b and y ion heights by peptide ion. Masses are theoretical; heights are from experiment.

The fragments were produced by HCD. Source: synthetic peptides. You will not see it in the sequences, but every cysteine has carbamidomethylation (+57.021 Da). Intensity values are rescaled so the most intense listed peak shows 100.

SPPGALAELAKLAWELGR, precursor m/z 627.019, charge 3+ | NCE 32
175.119 | 17 = y1 / 185.092 | 26 = b2 / 474.267 | 11 = y4 / 678.885 | 10 = y12 2+ / 731.383 | 23 = y6 / 735.427 | 12 = y13 2+ / 799.457 | 22 = y15 2+ / 844.468 | 25 = y7 / 847.983 | 100 = y16 2+ / 972.562 | 13 = y8 /
1043.600 | 11 = y9

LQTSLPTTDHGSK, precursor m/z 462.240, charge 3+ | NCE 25
147.113 | 2 = y1 / 214.616 | 2 = y4 2+ / 234.145 | 1 = y2 / 242.150 | 50 = b2 / 272.130 | 1 = y5 2+ / 291.166 | 4 = y3 / 322.654 | 2 = y6 2+ / 343.198 | 5 = b3 / 373.177 | 1 = y7 2+ / 421.704 | 100 = y8 2+ /
428.225 | 9 = y4 / 430.230 | 5 = b4 / 478.246 | 28 = y9 2+ / 521.762 | 10 = y10 2+ / 543.252 | 4 = y5 / 543.314 | 3 = b5 / 572.286 | 85 = y11 2+ / 619.804 | 1 = b12 2+ / 636.315 | 11 = y12 2+ / 644.300 | 14 = y6 /
745.348 | 14 = y7 / 842.400 | 95 = y8 / 955.484 | 6 = y9 / 1042.516 | 3 = y10

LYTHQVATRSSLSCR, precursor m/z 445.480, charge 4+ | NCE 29
175.119 | 3 = y1 / 277.155 | 3 = b2 / 322.164 | 1 = b5 2+ / 422.182 | 5 = y3 / 467.905 | 76 = y12 3+ / 483.743 | 8 = y8 2+ / 501.588 | 65 = y13 3+ / 519.261 | 31 = y9 2+ / 535.266 | 4 = y4 / 535.600 | 1 = b14 3+ /
555.942 | 65 = y14 3+ / 568.796 | 41 = y10 2+ / 622.298 | 1 = y5 / 632.825 | 100 = y11 2+ / 643.320 | 1 = b5 / 701.354 | 30 = y12 2+ / 709.330 | 4 = y6 / 751.878 | 6 = y13 2+

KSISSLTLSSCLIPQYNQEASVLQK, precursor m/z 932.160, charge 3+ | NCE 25
147.113 | 3 = y1 / 275.171 | 3 = y2 / 388.255 | 7 = y3 / 459.269 | 3 = b9 2+ / 487.324 | 2 = y4 / 574.356 | 3 = y5 / 582.800 | 5 = b11 2+ / 616.366 | 3 = b6 / 639.342 | 7 = b12 2+ / 645.393 | 4 = y6 /
695.884 | 3 = b13 2+ / 702.859 | 100 = y12 2+ / 717.414 | 2 = b7 / 759.402 | 4 = y13 2+ / 774.436 | 3 = y7 / 830.498 | 5 = b8 / 917.530 | 3 = b9 / 1016.537 | 7 = y9 / 1164.593 | 9 = b11 / 1179.600 | 8 = y10 /
1260.654 | 2 = b23 2+ / 1277.677 | 22 = b12 / 1390.761 | 32 = b13 / 1404.712 | 62 = y12

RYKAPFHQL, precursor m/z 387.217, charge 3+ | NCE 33
132.102 | 17 = y1 / 224.637 | 3 = b3 2+ / 260.156 | 100 = b4 2+ / 260.160 | 100 = y2 / 308.682 | 4 = b5 2+ / 320.172 | 54 = b2 / 321.174 | 29 = y5 2+ / 397.219 | 38 = y3 / 448.267 | 98 = b3 / 450.746 | 69 = b7 2+ /
514.775 | 5 = b8 2+ / 519.304 | 30 = b4 / 544.288 | 15 = y4 / 616.357 | 1 = b5 / 641.341 | 21 = y5 / 712.378 | 3 = y6 / 763.425 | 11 = b6 / 900.484 | 3 = b7

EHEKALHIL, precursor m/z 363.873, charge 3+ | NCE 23
132.102 | 83 = y1 / 245.186 | 32 = y2 / 267.109 | 30 = b2 / 283.687 | 7 = y5 2+ / 347.734 | 10 = y6 2+ / 354.687 | 2 = b6 2+ / 382.245 | 11 = y3 / 396.151 | 11 = b3 / 412.255 | 11 = y7 2+ / 423.217 | 100 = b7 2+ /
479.759 | 80 = b8 2+ / 480.785 | 30 = y8 2+ / 495.329 | 16 = y4 / 524.246 | 3 = b4 / 566.366 | 12 = y5 / 708.367 | 2 = b6 / 845.426 | 8 = b7

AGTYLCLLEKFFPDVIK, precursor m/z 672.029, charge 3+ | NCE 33
129.066 | 19 = b2 / 147.113 | 57 = y1 / 230.114 | 33 = b3 / 260.197 | 53 = y2 / 286.176 | 4 = y5 2+ / 359.265 | 33 = y3 / 359.710 | 2 = y6 2+ / 393.177 | 5 = b4 / 474.292 | 6 = y4 / 497.292 | 10 = y8 2+ /
506.261 | 2 = b5 / 561.813 | 4 = y9 2+ / 571.345 | 100 = y5 / 618.355 | 9 = y10 2+ / 674.897 | 15 = y11 2+ / 718.413 | 50 = y6 / 754.913 | 70 = y12 2+ / 811.455 | 79 = y13 2+ / 865.482 | 57 = y7 / 892.460 | 2 = b8 /
892.986 | 40 = y14 2+ / 943.510 | 6 = y15 2+ / 972.021 | 7 = y16 2+ / 993.577 | 35 = y8 / 1122.619 | 35 = y9 / 1235.703 | 26 = y10 / 1348.787 | 12 = y11 / 1508.818 | 7 = y12 / 1621.902 | 2 = y13

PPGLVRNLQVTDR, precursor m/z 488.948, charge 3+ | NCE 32
175.119 | 8 = y1 / 195.113 | 1 = b2 / 245.635 | 1 = y4 2+ / 252.134 | 1 = b3 / 290.146 | 1 = y2 / 309.664 | 1 = y5 2+ / 310.698 | 1 = b6 2+ / 365.218 | 1 = b4 / 367.719 | 1 = b7 2+ / 391.194 | 2 = y3 /
424.261 | 1 = b8 2+ / 464.287 | 1 = b5 / 490.262 | 3 = y4 / 501.278 | 1 = y8 2+ / 537.825 | 1 = b10 2+ / 550.812 | 4 = y9 2+ / 607.354 | 5 = y10 2+ / 618.321 | 2 = y5 / 635.865 | 32 = y11 2+ / 645.862 | 2 = b12 2+ /
684.391 | 100 = y12 2+ / 731.405 | 1 = y6 / 734.431 | 1 = b7 / 845.448 | 1 = y7